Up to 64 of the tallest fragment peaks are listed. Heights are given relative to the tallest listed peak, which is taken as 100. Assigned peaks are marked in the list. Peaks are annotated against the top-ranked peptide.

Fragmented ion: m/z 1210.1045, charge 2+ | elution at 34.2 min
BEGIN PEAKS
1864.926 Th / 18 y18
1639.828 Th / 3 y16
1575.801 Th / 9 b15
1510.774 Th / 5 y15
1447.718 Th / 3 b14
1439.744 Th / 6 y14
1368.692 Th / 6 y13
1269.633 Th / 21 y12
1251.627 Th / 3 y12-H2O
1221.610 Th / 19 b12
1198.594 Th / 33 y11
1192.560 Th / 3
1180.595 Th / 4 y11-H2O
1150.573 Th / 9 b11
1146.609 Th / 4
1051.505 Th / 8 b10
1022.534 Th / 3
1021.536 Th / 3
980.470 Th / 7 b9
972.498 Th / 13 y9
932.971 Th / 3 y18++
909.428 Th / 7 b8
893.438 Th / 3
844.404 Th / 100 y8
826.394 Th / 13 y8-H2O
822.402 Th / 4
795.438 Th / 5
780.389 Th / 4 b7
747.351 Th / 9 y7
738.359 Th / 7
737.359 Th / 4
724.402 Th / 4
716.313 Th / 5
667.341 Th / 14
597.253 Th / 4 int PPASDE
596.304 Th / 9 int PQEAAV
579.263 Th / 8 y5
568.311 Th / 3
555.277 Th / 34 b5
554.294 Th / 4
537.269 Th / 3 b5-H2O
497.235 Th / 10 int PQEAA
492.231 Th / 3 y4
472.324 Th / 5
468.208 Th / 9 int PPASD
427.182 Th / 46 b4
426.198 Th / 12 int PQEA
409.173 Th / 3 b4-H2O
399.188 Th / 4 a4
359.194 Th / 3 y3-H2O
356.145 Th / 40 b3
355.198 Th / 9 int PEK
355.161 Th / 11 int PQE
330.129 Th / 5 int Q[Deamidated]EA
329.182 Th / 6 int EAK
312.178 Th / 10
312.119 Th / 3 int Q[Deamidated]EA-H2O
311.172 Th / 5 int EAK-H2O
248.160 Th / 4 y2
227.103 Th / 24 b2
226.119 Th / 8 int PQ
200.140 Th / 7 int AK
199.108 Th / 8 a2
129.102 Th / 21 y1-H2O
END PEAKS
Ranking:
- PQ[Deamidated]EAKPQEAAVAPEKPPASDETK (0.99)
Modified residues: deamidation on Q2
Formula: C104H167N27O39
Precursor error: +1.2 ppm
Bonds covered: 16 of 22
Source protein: Myristoylated alanine-rich C-kinase substrate (MARCKS, P29966)
Residues: 234-256
Measured neutral mass: 2418.194 Da

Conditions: Source species: Homo sapiens. Fragmentation: HCD.